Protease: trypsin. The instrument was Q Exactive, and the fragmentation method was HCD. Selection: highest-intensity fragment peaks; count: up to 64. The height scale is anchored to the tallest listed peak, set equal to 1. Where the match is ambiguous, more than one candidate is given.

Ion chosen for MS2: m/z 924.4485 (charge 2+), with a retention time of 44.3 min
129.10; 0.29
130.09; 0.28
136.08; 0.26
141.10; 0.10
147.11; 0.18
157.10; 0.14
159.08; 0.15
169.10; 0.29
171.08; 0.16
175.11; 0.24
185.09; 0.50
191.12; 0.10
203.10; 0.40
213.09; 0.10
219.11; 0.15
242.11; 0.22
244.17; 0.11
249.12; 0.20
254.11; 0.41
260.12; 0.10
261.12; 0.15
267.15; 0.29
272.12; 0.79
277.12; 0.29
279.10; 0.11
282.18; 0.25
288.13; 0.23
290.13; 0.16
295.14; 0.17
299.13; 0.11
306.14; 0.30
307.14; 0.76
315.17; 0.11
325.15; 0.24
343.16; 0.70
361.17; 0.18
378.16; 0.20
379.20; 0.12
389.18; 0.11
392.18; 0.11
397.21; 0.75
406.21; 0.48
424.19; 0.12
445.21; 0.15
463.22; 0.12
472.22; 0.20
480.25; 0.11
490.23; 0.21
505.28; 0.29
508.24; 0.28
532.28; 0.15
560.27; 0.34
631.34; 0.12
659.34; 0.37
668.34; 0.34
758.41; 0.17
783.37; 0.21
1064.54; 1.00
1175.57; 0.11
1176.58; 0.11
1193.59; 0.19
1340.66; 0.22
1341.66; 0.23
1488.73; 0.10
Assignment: TTSAFFEPALDYVVC(cam)K
Probability: 99%
Molecular formula: C85H126N18O26S | Monoisotopic mass: 1846.8811 Da | Intensity explained: 85% | Stretches of unproven order: P8-L10
Fragment matches:
129.10  y1-H2O
130.09  y1-NH3
136.08  imm Y
141.10  internal PA-CO
147.11  y1
159.08  internal SA
169.10  internal PA
175.11  a2
185.09  b2-H2O
191.12  internal AF-CO
203.10  b2
219.11  internal AF
242.11  internal TSA-H2O
249.12  internal FE-CO
260.12  internal TSA
267.15  internal FF-CO
272.12  b3-H2O
277.12  internal FE
279.10  internal DY
282.18  internal PAL
288.13  internal SAF-H2O
290.13  b3
295.14  internal FF
306.14  internal SAF
307.14  y2
343.16  b4-H2O
361.17  b4
378.16  internal DYV
389.18  y3-NH3
392.18  internal LDY
397.21  internal PALD
406.21  y3
424.19  internal FFE
445.21  internal FEPA
463.22  internal ALDY
480.25  a5
490.23  b5-H2O
505.28  y4
508.24  b5
560.27  internal PALDY
659.34  internal PALDYV
668.34  y5
783.37  y6
1064.54  y9
1175.57  y10-H2O
1176.58  y10-H2O 13C
1193.59  y10
1340.66  y11
1341.66  y11 13C